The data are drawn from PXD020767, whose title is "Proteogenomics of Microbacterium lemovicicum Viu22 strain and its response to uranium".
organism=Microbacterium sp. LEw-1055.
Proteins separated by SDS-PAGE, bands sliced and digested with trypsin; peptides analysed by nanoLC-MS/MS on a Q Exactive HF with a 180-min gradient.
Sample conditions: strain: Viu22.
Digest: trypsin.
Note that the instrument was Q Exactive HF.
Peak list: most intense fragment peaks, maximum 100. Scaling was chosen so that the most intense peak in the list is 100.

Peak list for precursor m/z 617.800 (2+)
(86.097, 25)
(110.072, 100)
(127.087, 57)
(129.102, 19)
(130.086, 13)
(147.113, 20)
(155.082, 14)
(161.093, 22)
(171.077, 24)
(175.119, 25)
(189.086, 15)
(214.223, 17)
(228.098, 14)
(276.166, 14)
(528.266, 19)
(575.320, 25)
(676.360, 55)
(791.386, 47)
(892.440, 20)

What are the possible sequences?
  TSGPTDTGEITR - 99%

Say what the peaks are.
175.119: y1, 276.166: y2, 575.320: y5, 676.360: y6, 791.386: y7, 892.440: y8, 189.086: b2, 171.077: b2-H2O, 228.098: b3-H2O, 161.093: a2, 127.087: internal-GP-CO, 155.082: internal-GP, 86.097: immonium L/I

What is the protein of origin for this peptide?
Peptide methionine sulfoxide reductase MsrA (msrA, A0A147F142, Microbacterium testaceum), residues 2 to 13.

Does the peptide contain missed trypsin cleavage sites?
None were missed.

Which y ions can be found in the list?
y1, y2, y5, y6, y7 and y8.